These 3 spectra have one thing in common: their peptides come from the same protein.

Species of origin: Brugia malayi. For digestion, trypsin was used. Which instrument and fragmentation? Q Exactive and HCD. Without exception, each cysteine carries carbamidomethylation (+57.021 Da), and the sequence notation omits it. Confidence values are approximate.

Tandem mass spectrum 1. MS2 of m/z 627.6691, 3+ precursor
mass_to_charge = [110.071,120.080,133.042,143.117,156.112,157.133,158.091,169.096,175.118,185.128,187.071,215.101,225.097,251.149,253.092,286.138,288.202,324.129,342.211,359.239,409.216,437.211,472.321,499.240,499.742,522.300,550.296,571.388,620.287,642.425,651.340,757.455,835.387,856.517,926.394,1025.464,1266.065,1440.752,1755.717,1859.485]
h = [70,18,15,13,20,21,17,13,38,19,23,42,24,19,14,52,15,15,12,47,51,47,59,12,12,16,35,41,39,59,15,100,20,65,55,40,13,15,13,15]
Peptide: LADHITDCVVDAVLAIR (99%)
Fragment assignments: 757.455 y7, 110.071 imm H, 856.517 y8, 642.425 y6, 472.321 y4, 926.394 b8, 286.138 int VDA, 409.216 a4, 359.239 y3, 437.211 b4, 215.101 int VD, 571.388 y5, 1025.464 b9, 620.287 b11++, 175.118 y1, 550.296 b5, 225.097 int DH-CO, 187.071 int AD, 157.133 a2, 251.149 int HI, 185.128 b2, 158.091 y1-NH3, 522.300 a5, 651.340 b6, 324.129 int ADH, 288.202 y2, 133.042 imm C(cam), 253.092 int DH, 342.211 y3-NH3

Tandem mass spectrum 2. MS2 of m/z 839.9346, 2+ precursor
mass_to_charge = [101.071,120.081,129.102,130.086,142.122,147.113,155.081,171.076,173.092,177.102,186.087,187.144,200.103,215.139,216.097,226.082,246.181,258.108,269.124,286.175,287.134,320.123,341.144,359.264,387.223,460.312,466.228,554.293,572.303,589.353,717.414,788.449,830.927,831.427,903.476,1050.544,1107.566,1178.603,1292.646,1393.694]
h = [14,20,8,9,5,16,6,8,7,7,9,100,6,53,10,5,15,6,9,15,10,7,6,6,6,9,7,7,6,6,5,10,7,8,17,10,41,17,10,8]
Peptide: TLATNAGFDAQETIVK (99%)
Fragment assignments: 187.144 a2, 215.139 b2, 1107.566 y10, 120.081 imm F, 1178.603 y11, 903.476 y8, 147.113 y1, 246.181 y2, 286.175 b3, 101.071 imm Q, 788.449 y7, 216.097 int TN, 1292.646 y12, 287.134 int ATN, 1050.544 y9, 460.312 y4, 269.124 int ATN-H2O, 130.086 y1-NH3, 186.087 int NA, 129.102 y1-H2O, 1393.694 y13, 831.427 precursor-NH3++, 173.092 int AT, 320.123 int GFD, 830.927 precursor-H2O++, 258.108 int QE, 359.264 y3, 200.103 int AQ, 387.223 b4, 572.303 b6, 155.081 int AT-H2O, 589.353 y5, 717.414 y6

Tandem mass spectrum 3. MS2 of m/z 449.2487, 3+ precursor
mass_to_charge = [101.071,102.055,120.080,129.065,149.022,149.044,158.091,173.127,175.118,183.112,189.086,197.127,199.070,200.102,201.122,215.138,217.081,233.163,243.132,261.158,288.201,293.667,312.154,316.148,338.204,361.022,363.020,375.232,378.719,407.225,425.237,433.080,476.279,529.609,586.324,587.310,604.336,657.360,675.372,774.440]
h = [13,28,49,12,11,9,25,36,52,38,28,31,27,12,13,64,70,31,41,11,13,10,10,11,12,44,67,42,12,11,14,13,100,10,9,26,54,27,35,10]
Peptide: ELLSEVAQTSLR (99%)
Fragment assignments: 476.279 y4, 217.081 int SE, 215.138 a2, 604.336 y5, 175.118 y1, 375.232 y3, 243.132 b2, 183.112 int LS-H2O, 173.127 int LS-CO, 675.372 y6, 102.055 a1, 189.086 int TS, 199.070 int SE-H2O, 657.360 y6-H2O, 587.310 y5-NH3, 158.091 y1-NH3, 425.237 b4-H2O, 101.071 imm Q, 288.201 y2, 201.122 int LS, 378.719 y7-H2O++, 200.102 int AQ, 338.204 b3-H2O, 316.148 int SEV, 774.440 y7, 293.667 y5-H2O++, 586.324 y5-H2O

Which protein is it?
BMA-CCT-6, isoform a (bma-cct-6, A0A0K0IYN9).

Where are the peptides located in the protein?
ELLSEVAQTSLR (146-157), LADHITDCVVDAVLAIR (164-180), TLATNAGFDAQETIVK (457-472).

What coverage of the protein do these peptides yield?
Coverage: 45 of 540 residues, 8%.